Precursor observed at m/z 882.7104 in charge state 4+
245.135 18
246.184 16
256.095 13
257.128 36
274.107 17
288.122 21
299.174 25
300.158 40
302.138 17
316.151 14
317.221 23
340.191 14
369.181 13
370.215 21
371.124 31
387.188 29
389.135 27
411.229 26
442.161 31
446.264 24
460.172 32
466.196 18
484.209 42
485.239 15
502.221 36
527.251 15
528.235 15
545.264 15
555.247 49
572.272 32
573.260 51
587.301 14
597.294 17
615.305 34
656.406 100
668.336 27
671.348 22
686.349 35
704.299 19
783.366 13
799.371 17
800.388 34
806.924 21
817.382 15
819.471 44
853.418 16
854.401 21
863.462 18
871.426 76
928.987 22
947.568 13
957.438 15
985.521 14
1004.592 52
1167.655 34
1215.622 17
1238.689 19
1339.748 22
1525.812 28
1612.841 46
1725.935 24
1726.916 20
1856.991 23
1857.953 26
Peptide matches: no peptide assigned
Neutral mass: 3526.812 Da

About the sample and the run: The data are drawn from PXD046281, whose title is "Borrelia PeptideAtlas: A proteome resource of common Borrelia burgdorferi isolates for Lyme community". The sample originates from Borreliella burgdorferi. Experimental condition: strain: B31; time: stationary phase; method: Q Exactive.